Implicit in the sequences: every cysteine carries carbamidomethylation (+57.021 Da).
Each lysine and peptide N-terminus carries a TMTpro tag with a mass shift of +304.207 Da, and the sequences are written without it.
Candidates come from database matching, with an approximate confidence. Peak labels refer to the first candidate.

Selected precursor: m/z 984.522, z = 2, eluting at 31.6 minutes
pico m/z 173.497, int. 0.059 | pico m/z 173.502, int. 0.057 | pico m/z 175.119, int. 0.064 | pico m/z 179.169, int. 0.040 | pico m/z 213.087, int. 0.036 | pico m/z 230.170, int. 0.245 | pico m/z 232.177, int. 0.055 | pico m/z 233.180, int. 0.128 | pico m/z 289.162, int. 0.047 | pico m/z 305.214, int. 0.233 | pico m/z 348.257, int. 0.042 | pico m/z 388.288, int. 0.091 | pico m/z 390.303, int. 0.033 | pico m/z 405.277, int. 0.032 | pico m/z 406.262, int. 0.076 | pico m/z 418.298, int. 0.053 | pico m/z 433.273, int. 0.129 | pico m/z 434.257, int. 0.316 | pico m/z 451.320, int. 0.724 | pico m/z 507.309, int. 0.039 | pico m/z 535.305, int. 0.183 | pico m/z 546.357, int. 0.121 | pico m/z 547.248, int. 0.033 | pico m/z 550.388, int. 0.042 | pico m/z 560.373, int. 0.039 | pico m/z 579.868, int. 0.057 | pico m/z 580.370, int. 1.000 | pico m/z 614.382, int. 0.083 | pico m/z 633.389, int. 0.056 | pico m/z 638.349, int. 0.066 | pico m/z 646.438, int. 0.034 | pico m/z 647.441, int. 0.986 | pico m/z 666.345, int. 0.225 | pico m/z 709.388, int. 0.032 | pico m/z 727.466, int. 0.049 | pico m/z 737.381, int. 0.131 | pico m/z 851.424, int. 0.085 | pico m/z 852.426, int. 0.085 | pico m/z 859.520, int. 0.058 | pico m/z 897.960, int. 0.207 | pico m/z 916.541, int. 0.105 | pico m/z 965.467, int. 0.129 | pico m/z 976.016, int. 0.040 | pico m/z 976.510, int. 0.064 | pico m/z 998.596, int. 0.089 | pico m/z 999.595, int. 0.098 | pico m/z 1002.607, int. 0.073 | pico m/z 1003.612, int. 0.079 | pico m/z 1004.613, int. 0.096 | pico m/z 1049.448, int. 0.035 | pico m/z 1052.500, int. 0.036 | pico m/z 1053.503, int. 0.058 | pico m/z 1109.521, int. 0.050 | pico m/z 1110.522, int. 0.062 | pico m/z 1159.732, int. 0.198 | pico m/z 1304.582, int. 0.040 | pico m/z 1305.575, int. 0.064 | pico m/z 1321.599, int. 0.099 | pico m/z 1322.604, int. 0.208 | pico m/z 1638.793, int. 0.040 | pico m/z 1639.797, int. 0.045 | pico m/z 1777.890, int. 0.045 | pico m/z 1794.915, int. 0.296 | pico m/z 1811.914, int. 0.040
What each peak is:
451.320,y1
550.388,y2
647.441,y3
859.520,y5
916.541,y6
434.257,b1
535.305,b2
666.345,b3
737.381,b4
851.424,b5
965.467,b6
1052.500,b7
1109.521,b8
1321.599,b10
1304.582,b10-NH3
406.262,a1
507.309,a2
638.349,a3
709.388,a4
976.016,prec-NH3^2+
213.087,int PD
305.214,whole tag
852.426,b5 iso1
976.510,prec-NH3^2+ iso1
1110.522,b8 iso1
Call: ETMANNSGPDPVK (prob. 99%)
PTMs: only the fixed ones
Elemental formula: C71[13C]14H140N18[15N]4O28S
Monoisotopic mass: 1967.0279 Da
Intensity explained: 48%
Bonds covered: 11 of 12
Organism: Rattus norvegicus
Observed mass: 1967.029 Da

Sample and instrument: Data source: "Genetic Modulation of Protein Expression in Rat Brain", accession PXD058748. The biological source of the sample is Rattus norvegicus. Conditions of this sample: material: whole brain. Digestion protease: trypsin. The peptide ions were fragmented by HCD; the mass spectrometer was Orbitrap Fusion.